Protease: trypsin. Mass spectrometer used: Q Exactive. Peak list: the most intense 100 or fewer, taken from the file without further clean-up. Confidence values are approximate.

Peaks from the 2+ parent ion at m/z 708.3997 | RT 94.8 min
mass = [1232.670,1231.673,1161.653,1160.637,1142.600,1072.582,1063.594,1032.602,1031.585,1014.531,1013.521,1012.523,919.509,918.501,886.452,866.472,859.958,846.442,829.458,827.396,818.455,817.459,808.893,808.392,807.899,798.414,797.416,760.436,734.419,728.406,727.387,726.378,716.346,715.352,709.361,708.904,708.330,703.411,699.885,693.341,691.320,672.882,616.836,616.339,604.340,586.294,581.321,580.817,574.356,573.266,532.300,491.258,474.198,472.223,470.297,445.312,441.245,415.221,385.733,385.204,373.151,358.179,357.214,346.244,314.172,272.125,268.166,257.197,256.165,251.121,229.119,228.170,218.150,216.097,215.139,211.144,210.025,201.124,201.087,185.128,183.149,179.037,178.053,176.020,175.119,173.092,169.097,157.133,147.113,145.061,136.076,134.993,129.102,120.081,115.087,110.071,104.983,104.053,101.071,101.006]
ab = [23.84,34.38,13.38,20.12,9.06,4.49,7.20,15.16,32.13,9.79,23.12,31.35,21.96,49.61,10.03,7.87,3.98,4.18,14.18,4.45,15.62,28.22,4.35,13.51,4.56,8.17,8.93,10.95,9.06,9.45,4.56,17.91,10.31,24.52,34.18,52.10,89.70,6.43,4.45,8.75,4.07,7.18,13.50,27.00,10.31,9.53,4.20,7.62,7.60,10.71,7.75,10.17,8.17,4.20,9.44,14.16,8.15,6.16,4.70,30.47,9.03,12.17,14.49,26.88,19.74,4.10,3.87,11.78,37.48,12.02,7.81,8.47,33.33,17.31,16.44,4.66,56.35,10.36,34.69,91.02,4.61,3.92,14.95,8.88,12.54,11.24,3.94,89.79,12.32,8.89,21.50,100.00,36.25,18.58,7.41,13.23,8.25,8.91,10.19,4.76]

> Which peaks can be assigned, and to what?
218.150 y2, 346.244 y3, 445.312 y4, 574.356 y5, 760.436 y6, 817.459 y7, 918.501 y8, 1031.585 y9, 1160.637 y10, 580.817 y10^2, 1231.673 y11, 616.339 y11^2, 672.882 y12^2, 185.128 b2, 256.165 b3, 385.204 b4, 201.124 y2-NH3, 157.133 a2, 228.170 a3, 357.214 a4, 699.885 prec-NH3^2, 314.172 LAE internal, 373.151 GWE internal, 415.221 AELT internal, 474.198 TGWE internal, 581.321 y10^2+i, 616.836 y11^2+i, 818.455 y7+i, 919.509 y8+i, 1232.670 y11+i

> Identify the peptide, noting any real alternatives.
ALAELTGWEVKKA
Posterior probability: 0.99

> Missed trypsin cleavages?
It contains 2, located after K11 and K12.

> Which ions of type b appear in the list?
b2, b3 and b4.

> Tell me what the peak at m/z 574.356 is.
Assignment for m/z 574.356: y5, i.e. the last 5 residues (EVKKA), charge 1+.